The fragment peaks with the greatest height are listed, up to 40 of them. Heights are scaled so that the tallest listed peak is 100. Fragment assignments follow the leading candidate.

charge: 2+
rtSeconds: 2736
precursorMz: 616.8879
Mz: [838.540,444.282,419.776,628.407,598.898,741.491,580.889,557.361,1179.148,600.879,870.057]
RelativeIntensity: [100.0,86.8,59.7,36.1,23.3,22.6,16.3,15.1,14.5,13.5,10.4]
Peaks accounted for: 444.282 y4 | 557.361 y5 +I | 628.407 y6 +A | 741.491 y7 +L | 838.540 y8 +P | 419.776 y8²⁺
Possible identities:
1) [Gln->pyro-Glu]-QGLIPLAIPLSK: 90%
Elemental formula: C59H101N13O15 | Error: +5.9 ppm | Share of listed intensity explained: 80% | Neutral mass: 1231.761 Da

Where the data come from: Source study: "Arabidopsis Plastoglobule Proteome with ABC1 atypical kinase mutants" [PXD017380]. The sample was obtained from Arabidopsis thaliana. The sample: strain: Col-0; time: 2.5 weeks growth; medium: soil, 16 hour photoperiod. The enzyme used for digestion was trypsin. Acquisition was done on Q Exactive.